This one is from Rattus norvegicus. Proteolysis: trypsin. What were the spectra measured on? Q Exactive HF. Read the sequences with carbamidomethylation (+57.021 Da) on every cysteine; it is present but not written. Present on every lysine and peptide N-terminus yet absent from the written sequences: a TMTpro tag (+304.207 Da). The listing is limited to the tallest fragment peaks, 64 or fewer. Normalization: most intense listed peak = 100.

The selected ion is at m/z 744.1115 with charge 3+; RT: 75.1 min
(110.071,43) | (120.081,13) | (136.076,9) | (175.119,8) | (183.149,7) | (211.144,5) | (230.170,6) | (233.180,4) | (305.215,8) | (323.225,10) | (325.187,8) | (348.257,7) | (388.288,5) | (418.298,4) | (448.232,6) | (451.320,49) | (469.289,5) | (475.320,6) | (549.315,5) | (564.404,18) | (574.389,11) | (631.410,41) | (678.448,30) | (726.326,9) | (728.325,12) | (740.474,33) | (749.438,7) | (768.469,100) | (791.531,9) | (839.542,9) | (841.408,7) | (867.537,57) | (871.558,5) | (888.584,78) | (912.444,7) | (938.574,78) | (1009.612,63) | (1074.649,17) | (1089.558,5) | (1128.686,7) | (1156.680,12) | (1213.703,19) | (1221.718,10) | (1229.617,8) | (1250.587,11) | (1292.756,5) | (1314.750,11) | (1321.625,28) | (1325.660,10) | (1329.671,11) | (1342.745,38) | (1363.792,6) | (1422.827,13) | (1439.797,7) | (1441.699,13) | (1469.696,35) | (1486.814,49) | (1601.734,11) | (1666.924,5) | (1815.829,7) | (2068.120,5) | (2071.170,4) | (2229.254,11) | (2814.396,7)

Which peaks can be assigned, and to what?
immonium H 110.07; immonium F 120.08; int. PL-CO 183.15; int. PL 211.14; tag ion 305.22; int. PLN 325.19; y1 451.32; b2 475.32; y2 564.40; b3 574.39; b4 631.41; y3 678.45; a5 740.47; b5 768.47; y4 791.53; a6 839.54; b6 867.54; y5-NH3 871.56; y5 888.58; b7 938.57; b8 1009.61; y7 1074.65; a9 1128.69; b9 1156.68; b10 1213.70; y8 1221.72; y9 1292.76; a11 1314.75; b11 1342.75; y10 1363.79; b12 1439.80; b14 1666.92

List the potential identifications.
GIVGHVAAFGEPLNIK
Certainty: confident